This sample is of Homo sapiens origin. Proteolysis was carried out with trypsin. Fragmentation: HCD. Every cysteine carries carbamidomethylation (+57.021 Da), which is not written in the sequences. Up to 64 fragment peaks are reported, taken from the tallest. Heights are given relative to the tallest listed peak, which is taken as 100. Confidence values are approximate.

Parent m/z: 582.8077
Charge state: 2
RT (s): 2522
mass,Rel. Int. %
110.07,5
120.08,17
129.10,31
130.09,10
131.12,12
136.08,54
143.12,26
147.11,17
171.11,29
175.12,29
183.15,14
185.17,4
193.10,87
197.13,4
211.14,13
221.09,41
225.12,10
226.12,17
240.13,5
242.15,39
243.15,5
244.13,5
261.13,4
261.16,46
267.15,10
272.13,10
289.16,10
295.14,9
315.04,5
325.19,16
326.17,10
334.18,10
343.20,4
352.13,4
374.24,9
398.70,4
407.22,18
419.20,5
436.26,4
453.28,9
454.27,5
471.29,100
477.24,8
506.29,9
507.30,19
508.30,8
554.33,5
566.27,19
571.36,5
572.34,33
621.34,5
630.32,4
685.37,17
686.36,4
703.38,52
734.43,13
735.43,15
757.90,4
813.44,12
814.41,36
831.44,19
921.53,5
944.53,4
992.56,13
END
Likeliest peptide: GYIQMTPLNK, firm
Modified residues: none
Monoisotopic mass: 1163.6009 Da
Precursor error: -0.0 ppm
Cleavages seen: 8 of 9
Protein's organism: Homo sapiens
Neutral mass: 1163.601 Da
Order taken from the database: G1-Y2
Interpreted peaks: 471.29 y4, 193.10 a2, 136.08 Y immonium, 703.38 y6, 261.16 y2, 221.09 b2, 242.15 int(IQ), 814.41 y7-NH3, 572.34 y5, 129.10 y1-H2O, 831.44 y7, 407.22 y7-H2O^2+, 685.37 y6-H2O, 147.11 y1, 325.19 int(PLN), 183.15 int(PL-CO), 211.14 int(PL), 813.44 y7-H2O, 334.18 b3, 130.09 y1-NH3, 374.24 y3, 453.28 y4-H2O, 244.13 y2-NH3, 243.15 y2-H2O, 554.33 y5-H2O, 454.27 y4-NH3, 686.36 y6-NH3, 944.53 y8